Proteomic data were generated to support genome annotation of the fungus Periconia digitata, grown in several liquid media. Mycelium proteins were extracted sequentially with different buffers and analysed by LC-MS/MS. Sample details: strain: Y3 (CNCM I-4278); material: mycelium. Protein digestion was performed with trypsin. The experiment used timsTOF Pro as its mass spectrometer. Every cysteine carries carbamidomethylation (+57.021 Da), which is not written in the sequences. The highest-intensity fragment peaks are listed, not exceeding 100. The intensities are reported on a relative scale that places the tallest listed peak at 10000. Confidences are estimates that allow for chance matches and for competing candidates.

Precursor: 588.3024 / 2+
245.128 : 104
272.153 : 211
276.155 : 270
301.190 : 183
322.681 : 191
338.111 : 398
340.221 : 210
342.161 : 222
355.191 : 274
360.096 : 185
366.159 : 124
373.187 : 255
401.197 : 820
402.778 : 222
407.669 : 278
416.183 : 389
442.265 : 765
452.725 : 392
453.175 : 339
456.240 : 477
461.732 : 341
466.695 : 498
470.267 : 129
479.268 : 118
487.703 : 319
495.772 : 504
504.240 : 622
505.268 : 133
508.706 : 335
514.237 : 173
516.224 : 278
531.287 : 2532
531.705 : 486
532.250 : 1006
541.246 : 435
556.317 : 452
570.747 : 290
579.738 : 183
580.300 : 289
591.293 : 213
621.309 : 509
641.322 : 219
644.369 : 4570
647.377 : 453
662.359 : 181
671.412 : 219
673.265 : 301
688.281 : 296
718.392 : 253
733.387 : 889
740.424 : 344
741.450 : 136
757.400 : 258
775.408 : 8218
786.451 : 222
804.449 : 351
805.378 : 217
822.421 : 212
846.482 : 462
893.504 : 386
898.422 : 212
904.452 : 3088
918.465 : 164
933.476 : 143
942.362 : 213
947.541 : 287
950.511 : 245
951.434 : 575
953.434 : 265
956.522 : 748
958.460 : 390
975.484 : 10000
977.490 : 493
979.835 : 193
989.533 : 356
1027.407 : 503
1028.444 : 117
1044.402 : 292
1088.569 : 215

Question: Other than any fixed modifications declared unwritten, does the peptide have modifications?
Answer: No, none.

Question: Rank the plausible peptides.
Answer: SLAEMIENIR
Reliability: 99%

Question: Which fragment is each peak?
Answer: 531.287 (y4), 644.369 (y5), 775.408 (y6), 904.452 (y7), 452.725 (y7^2+), 975.484 (y8), 1088.569 (y9), 401.197 (b4), 757.400 (y6-H2O), 958.460 (y8-NH3), 514.237 (b5-H2O), 245.128 (int(MI))

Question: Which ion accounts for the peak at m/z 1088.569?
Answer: m/z 1088.569 corresponds to y9, i.e. the last 9 residues (LAEMIENIR), charge 1+.

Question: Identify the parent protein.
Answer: FHA domain-containing protein (PDIGIT_LOCUS9024, A0A9W4UJB9), residues 601 to 610.

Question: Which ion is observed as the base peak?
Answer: Ion y8 is the peak at m/z 975.484: the last 8 residues (AEMIENIR), charge 1+.